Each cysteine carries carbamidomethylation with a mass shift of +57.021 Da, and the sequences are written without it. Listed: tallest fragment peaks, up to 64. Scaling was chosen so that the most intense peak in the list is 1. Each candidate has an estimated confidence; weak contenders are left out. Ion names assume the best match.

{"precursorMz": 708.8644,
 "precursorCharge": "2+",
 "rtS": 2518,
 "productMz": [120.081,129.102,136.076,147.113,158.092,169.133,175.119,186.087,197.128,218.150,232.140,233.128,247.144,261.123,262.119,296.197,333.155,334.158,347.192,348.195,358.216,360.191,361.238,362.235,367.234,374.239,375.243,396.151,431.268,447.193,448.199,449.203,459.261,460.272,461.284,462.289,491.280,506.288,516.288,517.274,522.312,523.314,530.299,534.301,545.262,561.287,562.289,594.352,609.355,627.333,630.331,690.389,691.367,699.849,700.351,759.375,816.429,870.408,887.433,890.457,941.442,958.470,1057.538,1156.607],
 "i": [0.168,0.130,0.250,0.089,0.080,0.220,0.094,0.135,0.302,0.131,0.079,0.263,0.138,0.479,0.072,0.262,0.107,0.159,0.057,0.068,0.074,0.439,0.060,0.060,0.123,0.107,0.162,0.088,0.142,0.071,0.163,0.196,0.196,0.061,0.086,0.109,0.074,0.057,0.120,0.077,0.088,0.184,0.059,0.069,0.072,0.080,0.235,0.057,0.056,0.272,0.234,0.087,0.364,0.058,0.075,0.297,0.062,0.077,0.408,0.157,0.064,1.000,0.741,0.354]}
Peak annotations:
imm(Y)	136.08
y1-NH3	158.09
int(PV-CO)	169.13
y1	175.12
int(QG)	186.09
int(PV)	197.13
y2	232.14
a2	233.13
b2	261.12
int(PVV)	296.20
b3	360.19
int(PVVA)	367.23
a4	431.27
b4	459.26
y5	516.29
b5	530.30
y12++	627.33
y6	630.33
precursor-NH3++	700.35
y7	759.38
y8-NH3	870.41
y8	887.43
b9-NH3	941.44
b9	958.47
b10	1057.54
y11	1156.61
Suggested sequence: YPVVAQENGVQGR
Match probability: 99%
Alternative assignments: none in contention
Modifications: none; Chemical formula: C61H97N19O20; Monoisotopic mass: 1415.7157 Da; Precursor error: -1.0 ppm; Intensity explained: 62%; Bond coverage: 12 of 12; Protein match: Putative TonB protein (PBR_1105, D8E015); Protein positions: 210-222; Organism: Segatella baroniae; Neutral mass: 1415.714 Da; Residues the ladder does not order: none

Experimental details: The sample originates from Segatella baroniae B14. Sample conditions: strain: B14; material: cells; medium: M2-B. Peptides were generated by digestion with trypsin. Run on Q Exactive HF, fragmented with HCD.